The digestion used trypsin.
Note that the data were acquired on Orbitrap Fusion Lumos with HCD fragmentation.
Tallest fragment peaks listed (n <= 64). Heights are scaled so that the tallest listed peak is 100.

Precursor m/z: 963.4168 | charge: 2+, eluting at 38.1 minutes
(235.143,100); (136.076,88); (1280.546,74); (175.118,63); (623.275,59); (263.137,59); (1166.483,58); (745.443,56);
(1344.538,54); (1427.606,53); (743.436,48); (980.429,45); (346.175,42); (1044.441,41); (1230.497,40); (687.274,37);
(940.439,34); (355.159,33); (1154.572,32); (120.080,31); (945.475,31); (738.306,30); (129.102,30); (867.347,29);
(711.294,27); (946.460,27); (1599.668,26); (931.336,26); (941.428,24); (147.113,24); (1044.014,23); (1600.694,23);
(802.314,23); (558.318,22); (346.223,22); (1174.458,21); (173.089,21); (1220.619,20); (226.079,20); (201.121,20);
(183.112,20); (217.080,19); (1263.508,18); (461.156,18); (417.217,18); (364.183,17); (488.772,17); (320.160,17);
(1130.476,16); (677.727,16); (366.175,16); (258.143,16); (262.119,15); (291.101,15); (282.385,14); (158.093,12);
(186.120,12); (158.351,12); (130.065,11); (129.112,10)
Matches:
  YVTAFNGELEDYM[+15.9949]SDR (confidence 99%)
Modified residues: oxidation on M13
Monoisotopic mass: 1924.8149 Da
Matched intensity: 48%
Bonds covered: 9 of 15
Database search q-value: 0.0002
Order taken from the database: Y1-V2, A4-F5, G7-E8, Y12-D15
Peak assignments: 235.143 = a2+; 136.076 = Y immonium; 175.118 = y1+; 623.275 = y5-CH4SO+; 263.137 = b2+; 1344.538 = y11+; 1427.606 = y12-CH4SO+; 980.429 = y8-CH4SO+; 346.175 = b3-H2O+; 1044.441 = y8+; 1230.497 = y10+; 687.274 = y5+; 120.080 = F immonium; 738.306 = y6-CH4SO+; 867.347 = y7-CH4SO+; 931.336 = y7+; 802.314 = y6+; 417.217 = b4-H2O+; 364.183 = b3+; 320.160 = internal-TAF; 158.093 = y1-NH3+; 129.112 = R immonium